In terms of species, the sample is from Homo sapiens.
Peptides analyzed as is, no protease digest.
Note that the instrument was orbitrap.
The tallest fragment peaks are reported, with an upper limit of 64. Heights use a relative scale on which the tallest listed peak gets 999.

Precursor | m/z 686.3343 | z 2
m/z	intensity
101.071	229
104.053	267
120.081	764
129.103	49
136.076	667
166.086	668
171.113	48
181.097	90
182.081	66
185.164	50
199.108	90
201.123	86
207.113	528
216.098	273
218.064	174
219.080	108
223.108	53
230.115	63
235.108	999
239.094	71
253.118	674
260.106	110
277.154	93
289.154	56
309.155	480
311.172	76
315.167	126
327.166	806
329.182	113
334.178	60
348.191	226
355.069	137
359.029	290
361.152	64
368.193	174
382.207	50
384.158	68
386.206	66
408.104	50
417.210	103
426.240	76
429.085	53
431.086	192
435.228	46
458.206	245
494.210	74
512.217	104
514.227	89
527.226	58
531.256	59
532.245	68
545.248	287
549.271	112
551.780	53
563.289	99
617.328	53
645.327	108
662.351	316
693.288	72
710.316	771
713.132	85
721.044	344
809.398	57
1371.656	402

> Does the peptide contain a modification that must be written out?
None to report.

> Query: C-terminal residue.
Residue: phenylalanine (F).

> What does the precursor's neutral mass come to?
It is 1370.654 Da, since (m/z − 1.00728) × 2 gives that value.

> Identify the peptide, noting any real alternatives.
AYISQVPTQMSF
Estimated probability: 99%

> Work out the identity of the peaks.
y1 166.086, y2 253.118, y3 384.158, y4 512.217, y6 710.316, b2 235.108, b3 348.191, b4 435.228, b6 662.351, y4-H2O 494.210, y6-NH3 693.288, b4-H2O 417.210, b6-NH3 645.327, a2 207.113, p 1371.656, int. PT-CO 171.113, int. PT-H2O 181.097, int. PT 199.108, int. IS 201.123, int. SQ 216.098, int. MS 219.080, int. TQ 230.115, int. QM 260.106, int. YI 277.154, int. PTQ-H2O 309.155, int. ISQ-H2O 311.172, int. SQV 315.167, int. PTQ 327.166, int. ISQ 329.182, int. TQM 361.152, int. PTQM 458.206, immonium Q 101.071, immonium M 104.053, immonium F 120.081, immonium Y 136.076

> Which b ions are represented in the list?
b2, b3, b4 and b6.

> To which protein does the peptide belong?
Short transient receptor potential channel 4-associated protein (TRPC4AP, Q8TEL6), residues 657 to 668.